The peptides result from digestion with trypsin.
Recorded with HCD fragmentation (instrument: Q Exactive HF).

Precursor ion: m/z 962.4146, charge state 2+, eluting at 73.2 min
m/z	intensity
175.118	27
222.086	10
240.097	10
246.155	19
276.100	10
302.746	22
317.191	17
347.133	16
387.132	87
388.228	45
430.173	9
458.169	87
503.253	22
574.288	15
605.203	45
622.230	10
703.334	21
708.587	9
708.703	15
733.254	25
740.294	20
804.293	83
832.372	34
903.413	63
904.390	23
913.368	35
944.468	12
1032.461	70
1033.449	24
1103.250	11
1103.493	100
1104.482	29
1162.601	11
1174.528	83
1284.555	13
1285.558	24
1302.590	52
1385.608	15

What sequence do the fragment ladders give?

In neutral form, the 2+ precursor at m/z 962.4146 has a mass of 1922.815 Da.

The y ions, taken from the C-terminus, build up from water plus a proton (19.018):
y1 175.118: +156.100 = R
y2 246.155: +71.037 = A
y3 317.191: +71.036 = A
y4 388.228: +71.037 = A
y5 503.253: +115.025 = D
y6 574.288: +71.035 = A
y7 703.334: +129.046 = E
y8 832.372: +129.038 = E
y9 903.413: +71.041 = A
y10 1032.461: +129.048 = E
y11 1103.493: +71.032 = A
y12 1174.528: +71.035 = A
y13 1302.590: +128.062 = Q
MH+ exceeds the last y ion by 621.23, corresponding to a stretch of undetermined residues

So far the sequence reads [621.23]QAAEAEEADAAAR, with masses in place of the unread parts.

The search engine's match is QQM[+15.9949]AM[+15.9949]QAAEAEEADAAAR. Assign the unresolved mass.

621.23 Da is QQM[+15.9949]AM[+15.9949], whose residues add up to 621.225.
The whole peptide comes to 1922.810 Da, against 1922.815 measured.

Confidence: 99%
Fragment annotation: 1103.493 -> y11, 387.132 -> b3-NH3, 458.169 -> b4-NH3, 1174.528 -> y12, 804.293 -> b7-NH3, 1032.461 -> y10, 903.413 -> y9, 1302.590 -> y13, 388.228 -> y4, 605.203 -> b5-NH3, 832.372 -> y8, 175.118 -> y1, 733.254 -> b6-NH3, 1285.558 -> y13-NH3, 503.253 -> y5, 703.334 -> y7, 246.155 -> y2, 317.191 -> y3, 574.288 -> y6, 276.100 -> internal-QM[+15.9949], 240.097 -> b2-NH3, 622.230 -> b5